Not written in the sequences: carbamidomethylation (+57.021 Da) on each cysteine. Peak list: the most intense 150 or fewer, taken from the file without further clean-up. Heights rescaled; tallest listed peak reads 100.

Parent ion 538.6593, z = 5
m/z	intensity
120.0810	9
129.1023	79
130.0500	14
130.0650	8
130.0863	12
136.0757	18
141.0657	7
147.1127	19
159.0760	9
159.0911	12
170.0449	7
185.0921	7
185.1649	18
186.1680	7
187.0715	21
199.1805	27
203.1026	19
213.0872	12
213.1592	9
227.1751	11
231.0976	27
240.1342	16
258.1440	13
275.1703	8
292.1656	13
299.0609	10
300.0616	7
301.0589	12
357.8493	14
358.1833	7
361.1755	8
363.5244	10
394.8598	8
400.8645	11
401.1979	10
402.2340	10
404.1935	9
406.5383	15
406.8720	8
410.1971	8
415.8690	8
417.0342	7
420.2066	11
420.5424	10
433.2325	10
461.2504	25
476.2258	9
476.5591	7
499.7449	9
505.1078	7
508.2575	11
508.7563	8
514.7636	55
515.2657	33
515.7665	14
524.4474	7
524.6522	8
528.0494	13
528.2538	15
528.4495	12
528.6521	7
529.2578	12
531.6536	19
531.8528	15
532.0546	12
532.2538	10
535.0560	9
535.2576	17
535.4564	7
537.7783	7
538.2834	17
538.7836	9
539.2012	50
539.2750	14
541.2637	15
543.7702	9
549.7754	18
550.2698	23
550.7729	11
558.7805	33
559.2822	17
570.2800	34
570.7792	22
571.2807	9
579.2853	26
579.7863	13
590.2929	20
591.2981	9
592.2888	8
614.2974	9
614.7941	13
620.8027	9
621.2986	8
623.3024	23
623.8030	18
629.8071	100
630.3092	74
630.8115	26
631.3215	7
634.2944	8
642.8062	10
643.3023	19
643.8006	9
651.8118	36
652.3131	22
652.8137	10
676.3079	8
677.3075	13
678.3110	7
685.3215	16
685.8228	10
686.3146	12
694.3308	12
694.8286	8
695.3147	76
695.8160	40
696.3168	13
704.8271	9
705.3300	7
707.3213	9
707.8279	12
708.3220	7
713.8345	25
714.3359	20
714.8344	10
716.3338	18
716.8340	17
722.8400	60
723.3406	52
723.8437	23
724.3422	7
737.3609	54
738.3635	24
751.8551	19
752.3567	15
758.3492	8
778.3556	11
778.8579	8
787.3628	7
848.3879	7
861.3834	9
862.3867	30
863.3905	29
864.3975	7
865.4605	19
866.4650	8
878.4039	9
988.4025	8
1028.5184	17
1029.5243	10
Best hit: KENKEKEETEGETEYKFEWQK (very high, 99%)
Chemical formula: C118H177N29O43
Monoisotopic mass: 2688.2555 Da
From protein: Corepressor interacting with RBPJ 1 (CIR1, Q86X95)
Position in protein: 80-100
Species: Homo sapiens
Neutral mass: 2688.260 Da
Identified fragments: imm F = 120.0810; y1-H2O = 129.1023; y1-NH3 = 130.0863; imm Y = 136.0757; y1 = 147.1127; int. EG-CO = 159.0760; imm W = 159.0911; int. EG = 187.0715; int. ET-CO = 203.1026; int. ET-H2O = 213.0872; int. ET = 231.0976; b2-H2O = 240.1342; b2 = 258.1440; y2 = 275.1703; int. YK = 292.1656; b10^3+ = 415.8690; y9^3+ = 420.2066; y9^3+ iso1 = 420.5424; y6^2+ = 433.2325; y3 = 461.2504; b8-NH3^2+ = 499.7449; b8^2+ = 508.2575; b8^2+ iso1 = 508.7563; y7^2+ = 514.7636; y7^2+ iso1 = 515.2657; y7^2+ iso2 = 515.7665; p-H2O^5+ = 535.0560; p-NH3^5+ = 535.2576; p-NH3^5+ iso1 = 535.4564; b9-H2O^2+ = 549.7754; b9-NH3^2+ = 550.2698; b9-NH3^2+ iso1 = 550.7729; b9^2+ = 558.7805; b9^2+ iso1 = 559.2822; y8-H2O^2+ = 570.2800; y8-H2O^2+ iso1 = 570.7792; y8-H2O^2+ iso2 = 571.2807; y8^2+ = 579.2853; y8^2+ iso1 = 579.7863; y4 = 590.2929; y4 iso1 = 591.2981; b10-H2O^2+ = 614.2974; b10-NH3^2+ = 614.7941; y9-H2O^2+ = 620.8027; y9-H2O^2+ iso1 = 621.2986; b10^2+ = 623.3024; b10^2+ iso1 = 623.8030; y9^2+ = 629.8071; y9^2+ iso1 = 630.3092; y9^2+ iso2 = 630.8115; b11-H2O^2+ = 642.8062; b11-NH3^2+ = 643.3023; b11-NH3^2+ iso1 = 643.8006; b11^2+ = 651.8118; b11^2+ iso1 = 652.3131; b11^2+ iso2 = 652.8137; y10-H2O^2+ = 685.3215; y10-H2O^2+ iso1 = 685.8228; y10^2+ = 694.3308; y10^2+ iso1 = 694.8286; b12-H2O^2+ = 707.3213; b12-H2O^2+ iso1 = 707.8279; y11-H2O^2+ = 713.8345; y11-H2O^2+ iso1 = 714.3359; y11-H2O^2+ iso2 = 714.8344; b12^2+ = 716.3338; b12^2+ iso1 = 716.8340; y11^2+ = 722.8400; y11^2+ iso1 = 723.3406; y11^2+ iso2 = 723.8437; y11^2+ iso3 = 724.3422; y5 = 737.3609; y5 iso1 = 738.3635; b13-NH3^2+ = 758.3492; y12-H2O^2+ = 778.3556; y12-H2O^2+ iso1 = 778.8579; y12^2+ = 787.3628; b20^3+ = 848.3879; y6 = 865.4605; y6 iso1 = 866.4650; y7 = 1028.5184; y7 iso1 = 1029.5243

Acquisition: Derived from Homo sapiens. Proteins were subjected to digestion with trypsin. Fragmentation used: HCD.